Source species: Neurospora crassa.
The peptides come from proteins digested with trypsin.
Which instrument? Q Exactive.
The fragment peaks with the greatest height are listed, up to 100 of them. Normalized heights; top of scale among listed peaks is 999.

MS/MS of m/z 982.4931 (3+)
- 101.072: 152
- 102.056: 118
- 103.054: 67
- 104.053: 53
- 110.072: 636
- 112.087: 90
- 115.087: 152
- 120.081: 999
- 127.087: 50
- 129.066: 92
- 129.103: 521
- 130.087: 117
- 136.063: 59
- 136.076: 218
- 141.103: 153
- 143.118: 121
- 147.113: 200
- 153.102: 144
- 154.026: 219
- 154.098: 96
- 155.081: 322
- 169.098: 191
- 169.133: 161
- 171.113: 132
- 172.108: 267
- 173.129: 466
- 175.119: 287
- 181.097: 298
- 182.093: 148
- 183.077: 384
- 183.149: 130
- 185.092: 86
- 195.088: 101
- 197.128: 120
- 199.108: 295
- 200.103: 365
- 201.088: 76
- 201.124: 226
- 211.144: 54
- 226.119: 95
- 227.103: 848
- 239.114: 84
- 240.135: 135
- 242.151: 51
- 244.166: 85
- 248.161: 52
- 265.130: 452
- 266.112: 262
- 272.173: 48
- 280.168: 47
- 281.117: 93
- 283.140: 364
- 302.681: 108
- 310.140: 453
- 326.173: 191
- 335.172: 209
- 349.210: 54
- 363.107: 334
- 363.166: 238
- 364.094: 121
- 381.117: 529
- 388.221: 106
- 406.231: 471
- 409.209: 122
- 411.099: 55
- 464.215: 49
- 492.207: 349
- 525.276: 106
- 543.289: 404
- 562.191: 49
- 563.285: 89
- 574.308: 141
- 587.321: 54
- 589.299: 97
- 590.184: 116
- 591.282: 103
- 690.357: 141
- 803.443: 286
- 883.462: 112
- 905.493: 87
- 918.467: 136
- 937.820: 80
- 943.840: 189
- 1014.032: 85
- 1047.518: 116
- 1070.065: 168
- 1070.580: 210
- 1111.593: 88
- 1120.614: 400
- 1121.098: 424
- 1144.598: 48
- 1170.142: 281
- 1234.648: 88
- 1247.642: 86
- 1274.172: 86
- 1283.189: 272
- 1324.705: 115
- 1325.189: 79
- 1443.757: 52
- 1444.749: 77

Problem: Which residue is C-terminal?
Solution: Lysine, K.

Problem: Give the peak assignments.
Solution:
147.113  y1+ +K
248.161  y2+ +T
349.210  y3+ +T
406.231  y4+ +G
543.289  y5+ +H
690.357  y6+ +F
803.443  y7+ +L
918.467  y8+ +D
1047.518  y9+ +E
1247.642  y11+ +SL
1443.757  y13+ +PV
905.493  y16++ +RPL
1070.065  y19++ +TVE
1120.614  y20++ +T
1170.142  y21++ +V
1234.648  y22++ +E
1283.189  y23++ +P
200.103  b2+ +QA
381.117  b3+ +T[Phospho]
129.103  y1-H2O+
130.087  y1-NH3+
388.221  y4-H2O+
525.276  y5-H2O+
1111.593  y20-H2O++
1274.172  y23-H2O++
1324.705  y24-H3PO4++
182.093  b2-H2O+
183.077  b2-NH3+
283.140  b3-H3PO4+
363.107  b3-H2O+
364.094  b3-NH3+
590.184  b5-NH3+
101.072  a1+
172.108  a2+
169.133  internal PV-CO
173.129  internal VT-CO
183.149  internal PL-CO
195.088  internal HG
197.128  internal PV
199.108  internal PE-CO
201.124  internal VT
211.144  internal PL
227.103  internal PE
326.173  internal PEV
102.056  Imm-E
110.072  Imm-H
112.087  Imm-R-NH3
120.081  Imm-F
1444.749  y13+ iso1

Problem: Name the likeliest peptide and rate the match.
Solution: QAT[Phospho]PEVTTVERPLPVSLEDLFHGTTK 99%

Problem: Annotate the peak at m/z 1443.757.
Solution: It is y13+ at m/z 1443.757: the last 13 residues (PVSLEDLFHGTTK), charge 1+.